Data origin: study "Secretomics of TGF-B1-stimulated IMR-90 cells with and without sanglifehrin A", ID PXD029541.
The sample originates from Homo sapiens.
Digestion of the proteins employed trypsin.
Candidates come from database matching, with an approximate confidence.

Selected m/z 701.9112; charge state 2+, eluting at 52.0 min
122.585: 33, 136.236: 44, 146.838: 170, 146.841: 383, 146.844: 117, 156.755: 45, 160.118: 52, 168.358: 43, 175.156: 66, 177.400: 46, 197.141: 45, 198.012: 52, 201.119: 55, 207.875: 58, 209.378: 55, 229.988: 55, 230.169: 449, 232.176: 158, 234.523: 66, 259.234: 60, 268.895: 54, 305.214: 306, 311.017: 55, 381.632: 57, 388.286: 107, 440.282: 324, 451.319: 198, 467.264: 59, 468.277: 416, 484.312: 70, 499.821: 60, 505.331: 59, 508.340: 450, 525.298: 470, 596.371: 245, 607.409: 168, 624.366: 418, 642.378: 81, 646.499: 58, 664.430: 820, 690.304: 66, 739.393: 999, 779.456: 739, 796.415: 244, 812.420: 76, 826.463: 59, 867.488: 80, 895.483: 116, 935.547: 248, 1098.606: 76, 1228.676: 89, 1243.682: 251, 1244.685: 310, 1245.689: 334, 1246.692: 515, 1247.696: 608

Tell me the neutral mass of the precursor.
The value is 1401.808 Da, the product of (m/z − 1.00728) and 2.

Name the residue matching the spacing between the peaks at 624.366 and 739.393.
The peaks are 115.027 apart, matching asparagine (N) with deamidation with residue mass 115.027.

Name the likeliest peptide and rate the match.
(+304.21)-YGVN(+0.98)GVGK(+304.21) (very strong, 99%)

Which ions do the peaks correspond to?
451.319: y(1)
508.340: y(2)
607.409: y(3)
664.430: y(4)
779.456: y(5)
935.547: y(7)
468.277: b(1)
525.298: b(2)
624.366: b(3)
739.393: b(4)
796.415: b(5)
895.483: b(6)
440.282: a(1)
596.371: a(3)
867.488: a(6)
305.214: cleaved tag

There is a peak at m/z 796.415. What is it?
Peak m/z 796.415 -> b(5): the first 5 residues (YGVNG), charge 1+.